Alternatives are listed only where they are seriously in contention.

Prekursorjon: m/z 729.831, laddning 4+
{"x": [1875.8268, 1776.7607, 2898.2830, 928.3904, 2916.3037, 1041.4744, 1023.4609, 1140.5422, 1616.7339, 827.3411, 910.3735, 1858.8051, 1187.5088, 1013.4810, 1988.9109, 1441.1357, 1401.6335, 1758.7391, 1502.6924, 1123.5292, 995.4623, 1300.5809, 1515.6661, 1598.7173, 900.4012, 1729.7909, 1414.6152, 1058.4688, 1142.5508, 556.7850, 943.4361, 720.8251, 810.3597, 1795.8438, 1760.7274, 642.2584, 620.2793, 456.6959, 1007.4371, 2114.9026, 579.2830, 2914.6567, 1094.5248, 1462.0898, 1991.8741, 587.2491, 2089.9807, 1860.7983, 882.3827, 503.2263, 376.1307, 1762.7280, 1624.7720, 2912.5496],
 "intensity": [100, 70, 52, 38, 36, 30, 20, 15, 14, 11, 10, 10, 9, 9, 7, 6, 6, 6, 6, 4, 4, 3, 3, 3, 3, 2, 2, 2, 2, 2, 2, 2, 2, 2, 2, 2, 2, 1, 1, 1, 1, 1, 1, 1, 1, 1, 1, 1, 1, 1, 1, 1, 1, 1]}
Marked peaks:
* 376.1307 = int(C[+57.0215]NT)
* 620.2793 = b16(3+)
* 642.2584 = b6
* 827.3411 = b8
* 900.4012 = a9
* 910.3735 = b9-H2O
* 928.3904 = b9
* 943.4361 = y8
* 1007.4371 = b18-NH3(2+)
* 1013.4810 = a10
* 1023.4609 = b10-H2O
* 1041.4744 = b10
* 1058.4688 = y9
* 1123.5292 = b11-NH3
* 1140.5422 = b11
* 1187.5088 = y10
* 1300.5809 = b12
* 1401.6335 = y11
* 1414.6152 = b13
* 1502.6924 = y12
* 1515.6661 = b14
* 1598.7173 = y13-H2O
* 1616.7339 = y13
* 1729.7909 = b15
* 1758.7391 = y14-H2O
* 1776.7607 = y14
* 1875.8268 = y15
* 1988.9109 = y16
* 2089.9807 = y17
* 2114.9026 = b19-NH3
* 2916.3037 = parent
First choice: FNAHGDANTIVC[+57.0215]NTK[+86.0368]EDGTWGTEHR
Match confidence: about even, 40%
Next best: none of these - about even, 60%

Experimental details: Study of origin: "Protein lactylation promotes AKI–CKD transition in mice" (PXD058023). The analysed material came from Mus musculus. Sample details: material: kidney. Proteolysis: trypsin. Mass spectrometer: timsTOF Pro. These are deconvoluted peaks, so an ion of higher charge, the precursor included, can appear at its 1+ m/z.